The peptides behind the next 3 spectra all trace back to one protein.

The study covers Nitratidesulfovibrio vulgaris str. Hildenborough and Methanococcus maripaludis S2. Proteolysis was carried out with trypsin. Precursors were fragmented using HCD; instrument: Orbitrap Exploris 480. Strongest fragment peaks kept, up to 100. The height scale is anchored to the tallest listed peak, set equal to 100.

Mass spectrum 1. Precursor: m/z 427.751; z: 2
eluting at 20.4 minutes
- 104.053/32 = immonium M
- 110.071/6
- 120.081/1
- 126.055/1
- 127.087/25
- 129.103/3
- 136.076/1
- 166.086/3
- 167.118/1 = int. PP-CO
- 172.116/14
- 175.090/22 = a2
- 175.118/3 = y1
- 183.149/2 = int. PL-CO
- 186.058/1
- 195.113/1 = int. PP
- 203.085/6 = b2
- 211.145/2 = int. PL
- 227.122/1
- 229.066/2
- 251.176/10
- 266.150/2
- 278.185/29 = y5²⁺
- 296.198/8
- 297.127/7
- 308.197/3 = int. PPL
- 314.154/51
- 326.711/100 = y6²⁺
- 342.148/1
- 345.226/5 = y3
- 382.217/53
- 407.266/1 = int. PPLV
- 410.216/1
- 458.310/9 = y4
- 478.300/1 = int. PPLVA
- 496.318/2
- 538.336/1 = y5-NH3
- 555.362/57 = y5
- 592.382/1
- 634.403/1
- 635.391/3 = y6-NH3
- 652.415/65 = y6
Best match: AMPPLVAR
Probability: 99%
Other contenders: none found

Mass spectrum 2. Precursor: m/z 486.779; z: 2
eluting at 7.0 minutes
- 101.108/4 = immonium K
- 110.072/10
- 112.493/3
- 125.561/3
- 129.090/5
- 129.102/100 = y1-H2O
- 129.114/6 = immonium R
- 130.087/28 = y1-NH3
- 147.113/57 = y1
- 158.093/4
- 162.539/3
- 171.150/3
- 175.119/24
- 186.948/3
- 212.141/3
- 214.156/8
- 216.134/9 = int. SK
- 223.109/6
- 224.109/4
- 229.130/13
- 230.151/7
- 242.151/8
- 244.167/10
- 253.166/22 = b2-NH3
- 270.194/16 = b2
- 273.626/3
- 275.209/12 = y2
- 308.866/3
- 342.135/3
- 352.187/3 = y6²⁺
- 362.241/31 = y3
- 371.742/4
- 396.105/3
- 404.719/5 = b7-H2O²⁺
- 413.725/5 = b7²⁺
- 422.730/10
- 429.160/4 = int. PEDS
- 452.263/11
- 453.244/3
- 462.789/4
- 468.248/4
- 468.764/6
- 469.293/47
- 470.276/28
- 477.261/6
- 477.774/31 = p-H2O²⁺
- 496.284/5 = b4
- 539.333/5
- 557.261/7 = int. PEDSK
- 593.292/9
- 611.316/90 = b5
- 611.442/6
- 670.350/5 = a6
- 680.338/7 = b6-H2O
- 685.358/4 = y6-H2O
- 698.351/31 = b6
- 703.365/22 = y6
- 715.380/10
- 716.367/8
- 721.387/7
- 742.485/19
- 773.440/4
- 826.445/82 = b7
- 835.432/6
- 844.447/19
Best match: LRPEDSKK
Probability: 98%
Other contenders: none found

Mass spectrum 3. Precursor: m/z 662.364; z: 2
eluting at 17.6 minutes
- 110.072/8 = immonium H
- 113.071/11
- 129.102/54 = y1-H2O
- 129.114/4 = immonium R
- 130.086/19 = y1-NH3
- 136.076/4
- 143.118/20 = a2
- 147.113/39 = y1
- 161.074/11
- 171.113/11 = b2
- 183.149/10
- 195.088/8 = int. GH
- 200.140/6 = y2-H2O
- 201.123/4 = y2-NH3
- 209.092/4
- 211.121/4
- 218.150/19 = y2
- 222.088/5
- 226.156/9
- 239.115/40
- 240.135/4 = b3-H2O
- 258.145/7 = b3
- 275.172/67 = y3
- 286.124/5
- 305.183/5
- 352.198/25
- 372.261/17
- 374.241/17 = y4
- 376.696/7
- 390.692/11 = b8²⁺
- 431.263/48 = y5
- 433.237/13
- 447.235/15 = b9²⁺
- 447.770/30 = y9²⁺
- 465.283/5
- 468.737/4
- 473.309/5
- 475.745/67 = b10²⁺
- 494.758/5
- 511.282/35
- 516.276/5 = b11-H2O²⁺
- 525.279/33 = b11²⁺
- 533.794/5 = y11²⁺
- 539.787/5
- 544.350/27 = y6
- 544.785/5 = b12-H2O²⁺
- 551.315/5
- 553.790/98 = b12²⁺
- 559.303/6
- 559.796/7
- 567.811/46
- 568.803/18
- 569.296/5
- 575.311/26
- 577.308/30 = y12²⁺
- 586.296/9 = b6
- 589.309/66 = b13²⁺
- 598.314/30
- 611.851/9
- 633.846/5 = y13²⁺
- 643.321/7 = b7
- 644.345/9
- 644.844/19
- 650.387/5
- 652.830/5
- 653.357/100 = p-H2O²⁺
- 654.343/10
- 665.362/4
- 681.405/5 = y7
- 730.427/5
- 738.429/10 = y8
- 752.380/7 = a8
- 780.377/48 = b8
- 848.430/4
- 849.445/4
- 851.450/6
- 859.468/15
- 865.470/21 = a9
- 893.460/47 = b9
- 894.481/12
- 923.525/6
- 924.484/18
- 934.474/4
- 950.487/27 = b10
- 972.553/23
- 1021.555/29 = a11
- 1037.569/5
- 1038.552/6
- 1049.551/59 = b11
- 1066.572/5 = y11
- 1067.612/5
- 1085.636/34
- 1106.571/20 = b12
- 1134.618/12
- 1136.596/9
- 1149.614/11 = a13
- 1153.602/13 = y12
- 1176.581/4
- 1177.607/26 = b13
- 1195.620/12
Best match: GLSGDRGHLGVGAK
Probability: 99%
Other contenders: none found

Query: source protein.
Tungsten containing formylmethanofuran dehydrogenase, subunit A (fwdA, Q6LXU8, Methanococcus maripaludis).

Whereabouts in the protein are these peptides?
LRPEDSKK (71-78), AMPPLVAR (116-123), GLSGDRGHLGVGAK (450-463).

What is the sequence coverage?
5% of the protein: 30 of 567 residues.